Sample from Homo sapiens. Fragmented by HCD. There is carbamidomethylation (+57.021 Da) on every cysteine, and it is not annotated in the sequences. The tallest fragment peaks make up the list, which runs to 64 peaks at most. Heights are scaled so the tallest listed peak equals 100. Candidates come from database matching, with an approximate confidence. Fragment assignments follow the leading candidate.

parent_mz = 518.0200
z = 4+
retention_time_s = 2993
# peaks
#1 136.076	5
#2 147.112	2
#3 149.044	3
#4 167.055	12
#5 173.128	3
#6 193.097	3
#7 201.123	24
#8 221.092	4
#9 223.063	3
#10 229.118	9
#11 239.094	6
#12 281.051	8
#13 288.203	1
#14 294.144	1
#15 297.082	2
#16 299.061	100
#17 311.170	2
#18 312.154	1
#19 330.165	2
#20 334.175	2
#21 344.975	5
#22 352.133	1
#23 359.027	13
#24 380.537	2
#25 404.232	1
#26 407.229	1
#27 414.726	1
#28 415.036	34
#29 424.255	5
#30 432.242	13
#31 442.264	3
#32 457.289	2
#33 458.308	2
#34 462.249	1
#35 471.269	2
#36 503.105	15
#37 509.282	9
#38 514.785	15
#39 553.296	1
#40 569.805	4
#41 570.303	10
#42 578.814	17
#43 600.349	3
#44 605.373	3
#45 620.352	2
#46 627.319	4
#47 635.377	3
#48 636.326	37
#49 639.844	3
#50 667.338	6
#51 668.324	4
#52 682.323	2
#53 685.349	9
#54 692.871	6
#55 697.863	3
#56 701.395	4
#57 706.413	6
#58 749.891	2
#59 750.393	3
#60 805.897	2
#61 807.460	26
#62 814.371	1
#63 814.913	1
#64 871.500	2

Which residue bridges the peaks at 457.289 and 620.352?
The residue mass of tyrosine (Y) is 163.063, which matches the gap of 163.063.

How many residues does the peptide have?
It contains 18 residues.

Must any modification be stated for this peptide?
No modifications to list.

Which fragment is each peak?
147.112 y1, 457.289 y4, 620.352 y5, 414.726 y7(2+), 471.269 y8(2+), 514.785 y9(2+), 578.814 y10(2+), 636.326 y11(2+), 692.871 y12(2+), 462.249 y12(3+), 749.891 y13(2+), 442.264 b4, 685.349 b6, 569.805 y10-18(2+), 570.303 y10-17(2+), 627.319 y11-18(2+), 805.897 y14-17(2+), 311.170 b3-18, 312.154 b3-17, 424.255 b4-18, 553.296 b5-18, 667.338 b6-18, 668.324 b6-17, 330.165 int(SIE), 136.076 imm Y, 750.393 y13(2+) M+1

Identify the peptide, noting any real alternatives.
QLSIENLDQSLAHYGRPK
Est. probability: 90%

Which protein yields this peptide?
Proto-oncogene vav (VAV1, P15498), residues 387 to 404.

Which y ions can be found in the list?
y1, y4, y5, y7, y8, y9, y10, y11, y12 and y13.

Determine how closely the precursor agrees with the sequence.
The mass error is -9.3 ppm, as the calculated m/z is 518.0248.

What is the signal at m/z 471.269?
m/z 471.269 represents y8(2+), namely the last 8 residues (LAHYGRPK), charge 2+.